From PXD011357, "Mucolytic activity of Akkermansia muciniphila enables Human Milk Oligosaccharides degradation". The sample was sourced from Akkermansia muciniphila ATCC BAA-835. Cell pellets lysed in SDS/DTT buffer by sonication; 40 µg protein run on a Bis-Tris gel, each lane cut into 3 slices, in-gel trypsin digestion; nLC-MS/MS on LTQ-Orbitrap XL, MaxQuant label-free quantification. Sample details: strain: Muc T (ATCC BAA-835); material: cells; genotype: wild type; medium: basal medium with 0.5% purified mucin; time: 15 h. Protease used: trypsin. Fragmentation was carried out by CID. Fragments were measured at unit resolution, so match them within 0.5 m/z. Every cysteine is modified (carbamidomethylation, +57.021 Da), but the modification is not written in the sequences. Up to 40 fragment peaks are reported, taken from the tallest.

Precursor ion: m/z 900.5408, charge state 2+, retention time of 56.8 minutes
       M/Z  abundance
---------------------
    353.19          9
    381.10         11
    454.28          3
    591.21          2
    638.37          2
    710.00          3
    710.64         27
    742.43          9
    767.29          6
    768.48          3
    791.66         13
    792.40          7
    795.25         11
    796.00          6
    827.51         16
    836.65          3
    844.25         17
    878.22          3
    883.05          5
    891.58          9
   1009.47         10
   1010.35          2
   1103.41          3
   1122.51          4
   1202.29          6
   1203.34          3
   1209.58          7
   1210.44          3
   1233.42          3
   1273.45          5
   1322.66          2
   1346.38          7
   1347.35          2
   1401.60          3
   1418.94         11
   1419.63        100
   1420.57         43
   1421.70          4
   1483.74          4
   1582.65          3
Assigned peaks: 454.28 [y4] | 638.37 [y6] | 767.29 [y7] | 1009.47 [y9] | 1122.51 [y10] | 1209.58 [y11] | 1322.66 [y12] | 1419.63 [y13] | 710.64 [y13^2+] | 795.25 [y15^2+] | 844.25 [y16^2+] | 381.10 [b4] | 591.21 [b6] | 1483.74 [b14] | 742.43 [b14^2+] | 1582.65 [b15] | 827.51 [b16^2+] | 878.22 [y8-H2O] | 1401.60 [y13-H2O] | 353.19 [a4] | 891.58 [p-H2O^2+] | 768.48 [y7 isotope] | 1010.35 [y9 isotope] | 1210.44 [y11 isotope] | 1420.57 [y13 isotope]
Ranking:
1. LPGIPLSILEEAIHVAK 99%
PTMs: none
Precursor mass error: +6.3 ppm
Share of listed intensity explained: 79%
Protein match: Polyribonucleotide nucleotidyltransferase (pnp, B2UNA9)
Residues the ladder does not order: G3-I4, L9-E10, A12-I13